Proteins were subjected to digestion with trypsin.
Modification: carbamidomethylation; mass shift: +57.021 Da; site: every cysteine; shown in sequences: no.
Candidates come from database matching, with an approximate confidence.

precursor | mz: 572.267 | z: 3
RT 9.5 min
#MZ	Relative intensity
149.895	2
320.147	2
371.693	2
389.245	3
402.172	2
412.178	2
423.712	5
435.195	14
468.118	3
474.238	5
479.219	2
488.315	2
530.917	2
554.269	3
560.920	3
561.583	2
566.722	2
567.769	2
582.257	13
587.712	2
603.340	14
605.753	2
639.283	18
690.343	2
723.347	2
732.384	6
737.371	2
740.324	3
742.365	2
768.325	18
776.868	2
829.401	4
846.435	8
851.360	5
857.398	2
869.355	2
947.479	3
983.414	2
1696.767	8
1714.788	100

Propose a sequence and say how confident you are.
RDYFGETNEDVNKK
Estimated probability: 99%

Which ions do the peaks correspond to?
b5++	320.147
y3+	389.245
y7++	423.712
b3+	435.195
y8++	474.238
y4+	488.315
a4+	554.269
b4+	582.257
y5+	603.340
b5+	639.283
y6+	732.384
b6+	768.325
y7-NH3+	829.401
y7+	846.435
b7-H2O+	851.360
y8+	947.479
b8+	983.414
prec+	1714.788

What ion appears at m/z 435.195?
Identity of m/z 435.195: b3+ - the first 3 residues (RDY), charge 1+.